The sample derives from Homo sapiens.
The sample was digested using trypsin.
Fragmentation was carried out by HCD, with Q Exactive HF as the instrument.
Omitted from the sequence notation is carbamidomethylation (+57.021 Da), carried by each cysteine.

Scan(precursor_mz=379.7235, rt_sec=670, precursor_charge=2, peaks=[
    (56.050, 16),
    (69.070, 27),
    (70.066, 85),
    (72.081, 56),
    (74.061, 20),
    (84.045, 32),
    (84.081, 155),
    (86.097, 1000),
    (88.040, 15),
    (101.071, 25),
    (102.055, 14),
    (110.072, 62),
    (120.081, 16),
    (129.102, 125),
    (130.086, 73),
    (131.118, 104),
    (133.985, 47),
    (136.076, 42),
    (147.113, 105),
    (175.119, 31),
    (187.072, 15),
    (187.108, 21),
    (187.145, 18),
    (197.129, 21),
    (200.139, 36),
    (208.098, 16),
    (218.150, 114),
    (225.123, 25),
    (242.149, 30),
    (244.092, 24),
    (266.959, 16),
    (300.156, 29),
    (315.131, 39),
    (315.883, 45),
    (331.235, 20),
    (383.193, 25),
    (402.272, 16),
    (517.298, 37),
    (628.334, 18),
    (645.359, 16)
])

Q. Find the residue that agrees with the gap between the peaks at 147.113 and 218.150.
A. Observed difference: 71.037. Matching residue: alanine (A). Residue mass: 71.037.

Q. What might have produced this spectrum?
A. LQDAIAK (99%)

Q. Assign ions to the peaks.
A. 84.045 (imm Q-NH3), 84.081 (imm K-NH3), 86.097 (imm L/I), 88.040 (imm D), 101.071 (imm Q), 129.102 (y1-H2O), 130.086 (y1-NH3), 147.113 (y1), 187.072 (int. DA), 200.139 (y2-H2O), 218.150 (y2), 225.123 (b2-NH3), 242.149 (b2), 244.092 (int. QD), 300.156 (int. DAI), 315.131 (int. QDA), 331.235 (y3), 402.272 (y4), 517.298 (y5), 628.334 (y6-NH3), 645.359 (y6)